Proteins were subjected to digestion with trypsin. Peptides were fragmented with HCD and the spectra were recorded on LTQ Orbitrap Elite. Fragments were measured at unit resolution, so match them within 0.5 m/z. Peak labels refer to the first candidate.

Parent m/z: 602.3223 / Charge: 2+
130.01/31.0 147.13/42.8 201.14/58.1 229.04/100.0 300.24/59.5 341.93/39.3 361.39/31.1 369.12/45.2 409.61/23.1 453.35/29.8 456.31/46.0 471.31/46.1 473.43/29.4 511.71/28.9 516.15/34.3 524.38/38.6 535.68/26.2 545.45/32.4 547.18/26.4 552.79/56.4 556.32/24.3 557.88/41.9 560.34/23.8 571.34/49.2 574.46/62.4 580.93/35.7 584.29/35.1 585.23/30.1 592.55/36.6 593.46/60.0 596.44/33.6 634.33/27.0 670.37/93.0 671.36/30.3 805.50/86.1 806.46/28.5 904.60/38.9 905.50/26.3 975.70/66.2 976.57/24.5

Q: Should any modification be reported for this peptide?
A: Nope.

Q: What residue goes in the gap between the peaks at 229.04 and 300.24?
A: The spacing of 71.20 matches alanine (A), whose residue mass is 71.04.

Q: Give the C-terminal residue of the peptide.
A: Lysine (K)

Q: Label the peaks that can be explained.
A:
- y1 +K, 147.13
- y4 +PQV, 471.31
- y5 +Y, 634.33
- y7 +GN, 805.50
- y8 +V, 904.60
- y9 +A, 975.70
- y10^2 +E, 552.79
- b2 +VE, 229.04
- b3 +A, 300.24
- b5 +VG, 456.31
- y4-H2O, 453.35
- a2, 201.14
- parent-H2O^2, 593.46
- y7 iso1, 806.46
- y8 iso1, 905.50
- y9 iso1, 976.57

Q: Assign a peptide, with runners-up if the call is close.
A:
1. VEAVGNYPQVK | 0.99

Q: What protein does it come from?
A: Peptidase S74 domain-containing protein (Ccel_1519, B8I245, Ruminiclostridium cellulolyticum), residues 50 to 60.

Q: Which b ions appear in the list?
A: b2, b3 and b5.

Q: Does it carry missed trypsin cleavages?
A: No site was missed.